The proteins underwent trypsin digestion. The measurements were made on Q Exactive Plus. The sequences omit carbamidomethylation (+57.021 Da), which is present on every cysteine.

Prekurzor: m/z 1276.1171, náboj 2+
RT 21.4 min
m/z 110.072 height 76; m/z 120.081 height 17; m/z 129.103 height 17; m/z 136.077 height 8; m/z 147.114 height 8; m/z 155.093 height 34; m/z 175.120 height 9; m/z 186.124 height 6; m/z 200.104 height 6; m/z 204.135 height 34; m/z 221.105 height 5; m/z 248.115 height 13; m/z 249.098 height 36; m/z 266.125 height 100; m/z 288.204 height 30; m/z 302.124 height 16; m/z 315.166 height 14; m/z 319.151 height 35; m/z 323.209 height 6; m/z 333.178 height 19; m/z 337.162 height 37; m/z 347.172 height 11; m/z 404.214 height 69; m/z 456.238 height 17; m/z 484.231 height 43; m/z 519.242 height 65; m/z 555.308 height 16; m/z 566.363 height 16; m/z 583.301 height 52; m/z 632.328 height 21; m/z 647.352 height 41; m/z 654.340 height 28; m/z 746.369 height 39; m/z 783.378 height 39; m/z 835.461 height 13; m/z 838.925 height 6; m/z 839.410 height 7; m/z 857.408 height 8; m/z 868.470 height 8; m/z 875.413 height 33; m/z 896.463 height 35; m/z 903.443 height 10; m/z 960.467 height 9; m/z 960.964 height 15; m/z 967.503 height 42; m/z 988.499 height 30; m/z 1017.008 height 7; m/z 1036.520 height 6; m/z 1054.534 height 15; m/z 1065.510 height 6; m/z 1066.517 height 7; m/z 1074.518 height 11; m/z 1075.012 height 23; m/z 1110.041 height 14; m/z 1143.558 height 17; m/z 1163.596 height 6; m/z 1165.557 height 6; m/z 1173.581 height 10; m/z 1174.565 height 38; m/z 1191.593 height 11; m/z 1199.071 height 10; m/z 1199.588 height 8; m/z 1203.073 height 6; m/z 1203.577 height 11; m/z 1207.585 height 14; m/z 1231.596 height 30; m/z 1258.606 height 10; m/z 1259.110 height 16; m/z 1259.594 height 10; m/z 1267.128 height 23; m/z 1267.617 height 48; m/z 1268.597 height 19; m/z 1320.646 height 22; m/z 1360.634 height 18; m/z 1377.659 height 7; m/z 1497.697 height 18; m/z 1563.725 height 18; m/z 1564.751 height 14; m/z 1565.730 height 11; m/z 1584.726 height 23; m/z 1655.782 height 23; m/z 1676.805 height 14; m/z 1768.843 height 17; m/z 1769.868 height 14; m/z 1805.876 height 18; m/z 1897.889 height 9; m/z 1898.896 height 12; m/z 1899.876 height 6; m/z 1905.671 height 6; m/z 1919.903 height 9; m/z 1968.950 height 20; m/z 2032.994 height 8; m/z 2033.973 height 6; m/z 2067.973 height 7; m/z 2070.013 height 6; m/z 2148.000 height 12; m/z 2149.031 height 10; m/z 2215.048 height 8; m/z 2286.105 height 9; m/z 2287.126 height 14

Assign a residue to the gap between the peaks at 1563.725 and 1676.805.
The step is 113.080; leucine or isoleucine (L/I) has residue mass 113.084 and matches it.

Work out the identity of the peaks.
y1 +K = 147.114 | y2 +G = 204.135 | y3 +E = 333.178 | y4 +A = 404.214 | y5 +D = 519.242 | y6 +I = 632.328 | y7 +N = 746.369 | y8 +E = 875.413 | y9 +L = 988.499 | y10 +W = 1174.565 | y11 +G = 1231.596 | y12 +E = 1360.634 | y13 +H = 1497.697 | y14 +S = 1584.726 | y15 +A = 1655.782 | y16 +L = 1768.843 | y17 +E = 1897.889 | y18 +A = 1968.950 | y19 +V = 2067.973 | y20 +F = 2215.048 | y21 +A = 2286.105 | y21^2 = 1143.558 | y22^2 +Q = 1207.585 | b2 +HQ = 266.125 | b3 +A = 337.162 | b4 +F = 484.231 | b5 +V = 583.301 | b6 +A = 654.340 | b7 +E = 783.378 | b8 +L = 896.463 | b9 +A = 967.503 | b10 +S = 1054.534 | b11 +H = 1191.593 | b12 +E = 1320.646 | b13 +G = 1377.659 | b14 +W = 1563.725 | b15 +L = 1676.805 | b15^2 = 838.925 | b16 +E = 1805.876 | b16^2 = 903.443 | b17 +N = 1919.903 | b17^2 = 960.467 | b18 +I = 2032.994 | b18^2 = 1017.008 | b19 +D = 2148.000 | b19^2 = 1074.518 | b20^2 +A = 1110.041 | b22^2 +EG = 1203.073 | y1-H2O = 129.103 | y2-H2O = 186.124 | y3-H2O = 315.166 | y8-H2O = 857.408 | y22-NH3^2 = 1199.071 | b2-H2O = 248.115 | b2-NH3 = 249.098 | b3-H2O = 319.151 | b10-H2O = 1036.520 | b11-H2O = 1173.581 | b19-H2O^2 = 1065.510 | b21-H2O^2 = 1165.557 | a4 = 456.238 | a5 = 555.308 | a8 = 868.470 | a11 = 1163.596 | p-H2O^2 = 1267.128 | p-NH3^2 = 1267.617 | int(QA) = 200.104 | int(QAF) = 347.172 | H immonium = 110.072 | F immonium = 120.081 | b17^2+i = 960.964 | b19^2+i = 1075.012 | b22^2+i = 1203.577 | y17+i = 1898.896 | y21+i = 2287.126

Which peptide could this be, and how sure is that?
HQAFVAELASHEGWLENIDAEGK
Confidence: 99%